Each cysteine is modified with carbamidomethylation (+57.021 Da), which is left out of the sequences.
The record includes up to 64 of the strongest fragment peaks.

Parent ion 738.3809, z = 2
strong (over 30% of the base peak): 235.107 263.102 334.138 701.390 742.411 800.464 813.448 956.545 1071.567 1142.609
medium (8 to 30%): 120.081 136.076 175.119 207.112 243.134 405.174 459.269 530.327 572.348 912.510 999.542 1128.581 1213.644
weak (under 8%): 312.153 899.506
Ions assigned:
235.11  a2+
263.10  b2+
800.46  y7+
1071.57  y10+
334.14  b3+
956.55  y9+
1142.61  y11+
701.39  y6+
243.13  internal EI
175.12  y1+
572.35  y5+
405.17  b4+
1213.64  y12+
459.27  y4+
120.08  imm F
Possible sequences: {"DFAADGVVEIANVR": 0.99}
Chemical formula: C64H102N18O22
Share of listed intensity explained: 75%
Order not fixed by the main ion series: D1-F2, G6-V7, A11-V13
Looks chimeric with: AYLESVAPDLLER/2 at m/z 738.39, with y4+ 530.33, y6+ 742.41, y8+ 912.51, y9+ 999.54, y10+ 1128.58

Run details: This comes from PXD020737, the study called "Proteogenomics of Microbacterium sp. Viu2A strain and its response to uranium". Material from Microbacterium sp. was analysed. Sample details: strain: Viu2A. The protein sample was treated with trypsin for digestion. Mass spectrometer: Q Exactive HF.